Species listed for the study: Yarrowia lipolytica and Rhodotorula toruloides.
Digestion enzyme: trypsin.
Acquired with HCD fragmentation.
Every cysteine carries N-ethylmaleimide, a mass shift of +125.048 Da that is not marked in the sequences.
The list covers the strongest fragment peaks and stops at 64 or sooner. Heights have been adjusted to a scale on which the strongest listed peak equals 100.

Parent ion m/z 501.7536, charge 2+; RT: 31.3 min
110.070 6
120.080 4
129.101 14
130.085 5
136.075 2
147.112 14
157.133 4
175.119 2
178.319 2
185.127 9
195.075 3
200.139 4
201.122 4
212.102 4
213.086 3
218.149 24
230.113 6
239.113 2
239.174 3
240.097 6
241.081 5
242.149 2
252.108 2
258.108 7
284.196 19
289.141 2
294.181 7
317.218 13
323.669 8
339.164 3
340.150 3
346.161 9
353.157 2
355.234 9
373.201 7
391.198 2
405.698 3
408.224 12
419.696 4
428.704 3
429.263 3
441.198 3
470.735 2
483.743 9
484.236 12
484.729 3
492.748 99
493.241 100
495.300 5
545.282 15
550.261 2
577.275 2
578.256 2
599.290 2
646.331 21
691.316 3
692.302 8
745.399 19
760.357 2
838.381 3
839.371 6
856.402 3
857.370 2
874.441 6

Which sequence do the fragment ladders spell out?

The neutral mass of the precursor (m/z 501.7536, 2+) is 1001.493 Da.

y ions read from the C-terminal end; the starting point is water plus a proton (19.018):
y1 147.112: +128.094 = K
y2 294.181: +147.069 = F
y3 408.224: +114.043 = N
y4 545.282: +137.058 = H
y5 646.331: +101.049 = T
y6 745.399: +99.068 = V
y7 874.441: +129.042 = E
Interval from the last y ion to the full peptide (MH+): 128.06 = Q

In the b series, reading runs from the N-terminus and begins at a proton (1.007):
b2 258.108: +257.101 = a gap that could be A + W, or E + Q
b(n) 856.402: +598.294 = a gap that this step does not resolve
The last b ion falls 128.09 short of MH+ minus water, which corresponds to K

The matching peptide is QEVTHNFK; 1001.493 Da is its calculated mass.

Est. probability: 99%
Peak labels: 110.070 (immonium H), 120.080 (immonium F), 129.101 (y(1)-H2O), 130.085 (y(1)-NH3), 147.112 (y(1)), 201.122 (int. VT), 230.113 (a(2)), 239.113 (int. TH), 240.097 (b(2)-H2O), 241.081 (b(2)-NH3), 252.108 (int. HN), 258.108 (b(2)), 289.141 (b(5)-H2O++), 294.181 (y(2)), 323.669 (y(5)++), 339.164 (b(3)-H2O), 340.150 (b(3)-NH3), 346.161 (b(6)-H2O++), 353.157 (int. THN), 373.201 (y(6)++), 391.198 (y(3)-NH3), 408.224 (y(3)), 419.696 (b(7)-H2O++), 428.704 (b(7)++), 441.198 (b(4)-NH3), 492.748 (parent-H2O++), 493.241 (parent-NH3++), 545.282 (y(4)), 577.275 (b(5)-H2O), 578.256 (b(5)-NH3), 646.331 (y(5)), 691.316 (b(6)-H2O), 692.302 (b(6)-NH3), 745.399 (y(6)), 838.381 (b(7)-H2O), 839.371 (b(7)-NH3), 856.402 (b(7)), 874.441 (y(7))